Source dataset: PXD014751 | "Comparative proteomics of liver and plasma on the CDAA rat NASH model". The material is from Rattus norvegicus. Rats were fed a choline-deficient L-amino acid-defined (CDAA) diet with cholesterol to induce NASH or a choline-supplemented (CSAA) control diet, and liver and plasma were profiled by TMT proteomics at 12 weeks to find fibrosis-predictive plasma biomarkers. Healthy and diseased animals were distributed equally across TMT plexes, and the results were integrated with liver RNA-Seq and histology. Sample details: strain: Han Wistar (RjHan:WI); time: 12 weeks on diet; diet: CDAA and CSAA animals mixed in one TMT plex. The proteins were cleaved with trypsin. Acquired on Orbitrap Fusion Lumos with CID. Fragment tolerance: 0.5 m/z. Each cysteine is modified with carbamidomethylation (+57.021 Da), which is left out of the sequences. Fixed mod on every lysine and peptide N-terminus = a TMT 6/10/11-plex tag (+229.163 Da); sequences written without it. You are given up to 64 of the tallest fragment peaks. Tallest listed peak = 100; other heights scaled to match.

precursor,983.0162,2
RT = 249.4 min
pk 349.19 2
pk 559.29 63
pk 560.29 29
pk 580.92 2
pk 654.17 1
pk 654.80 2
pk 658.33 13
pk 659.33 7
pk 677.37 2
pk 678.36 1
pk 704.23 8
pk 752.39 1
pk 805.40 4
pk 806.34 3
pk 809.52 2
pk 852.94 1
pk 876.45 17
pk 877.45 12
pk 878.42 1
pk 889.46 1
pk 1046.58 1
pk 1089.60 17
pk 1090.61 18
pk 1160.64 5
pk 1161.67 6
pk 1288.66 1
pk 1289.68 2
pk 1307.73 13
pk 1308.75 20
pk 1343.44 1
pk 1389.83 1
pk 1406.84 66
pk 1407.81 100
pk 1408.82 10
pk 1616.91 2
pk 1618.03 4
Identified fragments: 349.19 -> y(3); 559.29 -> y(5); 658.33 -> y(6); 805.40 -> y(7); 876.45 -> y(8); 677.37 -> b(4); 889.46 -> b(6); 1089.60 -> b(8); 1160.64 -> b(9); 1307.73 -> b(10); 1406.84 -> b(11); 1616.91 -> b(13); 1289.68 -> b(10)-H2O; 560.29 -> y(5) isotope; 678.36 -> b(4) isotope; 877.45 -> y(8) isotope
Peptide matches:
#1 IGYNPDTVAFVPISGW (confidence 90%)
Chemical formula: C91[13C]4H138N19[15N]O25
Theoretical neutral mass: 1964.0247 Da
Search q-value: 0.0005
Measured neutral mass: 1964.018 Da